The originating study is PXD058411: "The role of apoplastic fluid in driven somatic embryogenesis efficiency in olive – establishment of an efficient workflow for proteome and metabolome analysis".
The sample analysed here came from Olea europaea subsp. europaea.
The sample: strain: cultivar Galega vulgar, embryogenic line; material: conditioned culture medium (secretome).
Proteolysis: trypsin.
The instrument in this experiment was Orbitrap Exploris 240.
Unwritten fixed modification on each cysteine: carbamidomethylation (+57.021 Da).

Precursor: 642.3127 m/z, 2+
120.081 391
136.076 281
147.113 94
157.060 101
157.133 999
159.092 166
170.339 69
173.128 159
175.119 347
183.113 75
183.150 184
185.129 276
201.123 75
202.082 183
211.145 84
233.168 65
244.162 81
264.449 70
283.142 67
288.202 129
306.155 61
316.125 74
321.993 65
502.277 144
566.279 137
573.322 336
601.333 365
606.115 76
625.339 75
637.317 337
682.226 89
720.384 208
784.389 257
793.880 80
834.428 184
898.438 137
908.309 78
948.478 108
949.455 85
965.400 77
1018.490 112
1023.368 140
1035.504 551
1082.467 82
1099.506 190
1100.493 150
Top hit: AISNNFAM[+15.9949]LMR
Confidence in the match: 70%
Other contenders: AISNNFAMLM[+15.9949]R - 25%
Measured neutral mass: 1282.611 Da
Fragment ions (top candidate):
imm. F	120.081
a2+	157.133
internal-IS-CO	173.128
y1+	175.119
internal-IS-H2O	183.113
b2+	185.129
internal-IS	201.123
internal-SN	202.082
a3+	244.162
y2+	306.155
internal-SNN	316.125
y4+	566.279
y5-CH4SO+	573.322
y5+	637.317
y6-CH4SO+	720.384
y6+	784.389
y7-CH4SO+	834.428
y7+	898.438
y8-CH4SO+	948.478
y9-CH4SO+	1035.504
y9-NH3+	1082.467
y9+	1099.506